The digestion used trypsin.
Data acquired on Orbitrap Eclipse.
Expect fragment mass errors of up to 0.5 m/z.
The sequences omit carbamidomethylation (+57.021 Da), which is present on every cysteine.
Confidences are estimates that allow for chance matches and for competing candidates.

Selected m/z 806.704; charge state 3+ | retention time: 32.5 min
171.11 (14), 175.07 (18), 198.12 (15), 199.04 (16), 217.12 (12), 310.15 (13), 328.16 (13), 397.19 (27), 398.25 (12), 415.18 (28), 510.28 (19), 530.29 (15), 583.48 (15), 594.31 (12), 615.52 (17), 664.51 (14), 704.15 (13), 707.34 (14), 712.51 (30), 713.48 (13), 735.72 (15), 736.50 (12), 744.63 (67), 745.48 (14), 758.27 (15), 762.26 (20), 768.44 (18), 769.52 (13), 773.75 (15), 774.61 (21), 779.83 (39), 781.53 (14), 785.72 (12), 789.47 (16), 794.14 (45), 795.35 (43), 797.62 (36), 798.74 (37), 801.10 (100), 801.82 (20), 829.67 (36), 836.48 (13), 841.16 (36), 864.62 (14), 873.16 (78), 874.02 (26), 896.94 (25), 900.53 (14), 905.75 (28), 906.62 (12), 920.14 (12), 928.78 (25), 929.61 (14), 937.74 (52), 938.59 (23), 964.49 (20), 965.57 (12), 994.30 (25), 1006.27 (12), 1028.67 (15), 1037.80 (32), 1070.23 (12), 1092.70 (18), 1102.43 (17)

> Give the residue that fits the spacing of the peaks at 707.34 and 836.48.
Subtraction gives 129.14, which matches the residue mass of glutamate (E) (129.04).

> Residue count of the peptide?
22 residues in total.

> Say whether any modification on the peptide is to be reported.
Yes, the peptide carries oxidation on M18.

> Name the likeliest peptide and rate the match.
{"QSESLESAVGSNHQQEIM(ox)NSAR": "99%"}

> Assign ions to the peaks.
{"175.07": "y1", "198.12": "b2-H2O", "199.04": "b2-NH3", "328.16": "b3-NH3", "415.18": "b4-NH3", "594.31": "y5", "615.52": "y10^2+", "707.34": "y6", "744.63": "y13^2+", "794.14": "y14^2+", "801.10": "precursor-H2O^3+", "829.67": "y15^2+", "836.48": "y7", "873.16": "y16^2+", "937.74": "y17^2+", "964.49": "y8", "965.57": "y8 iso1", "994.30": "y18^2+", "1037.80": "y19^2+", "1092.70": "y9", "1102.43": "y20^2+"}

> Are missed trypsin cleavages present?
Zero.

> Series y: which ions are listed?
y1, y5, y6, y7, y8, y9, y10, y13, y14, y15, y16, y17, y18, y19 and y20.

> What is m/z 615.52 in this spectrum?
For m/z 615.52, the assignment is y10^2+: the last 10 residues (HQQEIMNSAR), charge 2+.